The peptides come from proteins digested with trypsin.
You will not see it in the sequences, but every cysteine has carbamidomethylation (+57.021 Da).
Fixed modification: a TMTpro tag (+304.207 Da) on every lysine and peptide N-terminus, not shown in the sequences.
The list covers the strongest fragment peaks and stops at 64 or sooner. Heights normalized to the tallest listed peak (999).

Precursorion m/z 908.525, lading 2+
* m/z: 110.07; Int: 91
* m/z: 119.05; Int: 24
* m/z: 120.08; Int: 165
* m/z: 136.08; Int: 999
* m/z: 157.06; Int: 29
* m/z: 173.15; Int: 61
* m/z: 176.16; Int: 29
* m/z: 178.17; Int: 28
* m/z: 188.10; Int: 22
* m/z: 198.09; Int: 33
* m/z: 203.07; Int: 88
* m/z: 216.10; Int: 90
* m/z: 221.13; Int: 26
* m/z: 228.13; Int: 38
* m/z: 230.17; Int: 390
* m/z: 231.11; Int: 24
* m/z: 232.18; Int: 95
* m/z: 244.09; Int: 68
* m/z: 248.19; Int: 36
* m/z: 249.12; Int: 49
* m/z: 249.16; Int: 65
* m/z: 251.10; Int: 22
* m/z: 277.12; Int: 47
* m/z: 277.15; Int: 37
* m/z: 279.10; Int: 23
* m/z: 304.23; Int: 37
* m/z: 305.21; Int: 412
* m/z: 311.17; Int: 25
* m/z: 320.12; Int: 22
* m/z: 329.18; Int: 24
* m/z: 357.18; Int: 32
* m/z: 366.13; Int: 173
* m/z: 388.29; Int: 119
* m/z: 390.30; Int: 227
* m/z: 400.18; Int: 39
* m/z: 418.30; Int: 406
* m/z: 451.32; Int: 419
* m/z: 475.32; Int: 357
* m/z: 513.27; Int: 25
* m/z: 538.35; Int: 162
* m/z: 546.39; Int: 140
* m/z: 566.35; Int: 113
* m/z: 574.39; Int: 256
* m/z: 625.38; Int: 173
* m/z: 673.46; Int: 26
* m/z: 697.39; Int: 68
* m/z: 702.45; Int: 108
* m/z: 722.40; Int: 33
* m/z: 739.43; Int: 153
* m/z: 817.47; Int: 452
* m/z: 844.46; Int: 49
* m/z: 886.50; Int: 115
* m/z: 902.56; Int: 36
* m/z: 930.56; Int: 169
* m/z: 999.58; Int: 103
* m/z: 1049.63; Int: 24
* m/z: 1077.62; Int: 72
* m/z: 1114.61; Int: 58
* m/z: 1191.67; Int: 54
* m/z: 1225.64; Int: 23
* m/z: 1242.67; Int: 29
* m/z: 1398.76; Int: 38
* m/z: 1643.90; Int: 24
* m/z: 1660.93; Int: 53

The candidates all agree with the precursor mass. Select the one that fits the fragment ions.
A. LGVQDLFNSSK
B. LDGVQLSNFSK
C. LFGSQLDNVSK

Candidate A. b and y ions matched in the spectrum: 17 for A, 8 for B and 4 for C.

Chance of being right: 99%
Ion assignments: 120.08 (imm(F)), 216.10 (int. QD-CO), 228.13 (int. VQ), 244.09 (int. QD), 305.21 (cleaved tag), 357.18 (int. QDL), 390.30 (a1), 400.18 (int. GVQD), 418.30 (b1), 451.32 (y1), 475.32 (b2), 538.35 (y2), 546.39 (a3), 574.39 (b3), 625.38 (y3), 702.45 (b4), 722.40 (y4-NH3), 739.43 (y4), 817.47 (b5), 886.50 (y5), 902.56 (a6), 930.56 (b6), 999.58 (y6), 1049.63 (a7), 1077.62 (b7), 1114.61 (y7), 1191.67 (b8), 1225.64 (y8-NH3), 1242.67 (y8), 1398.76 (y10)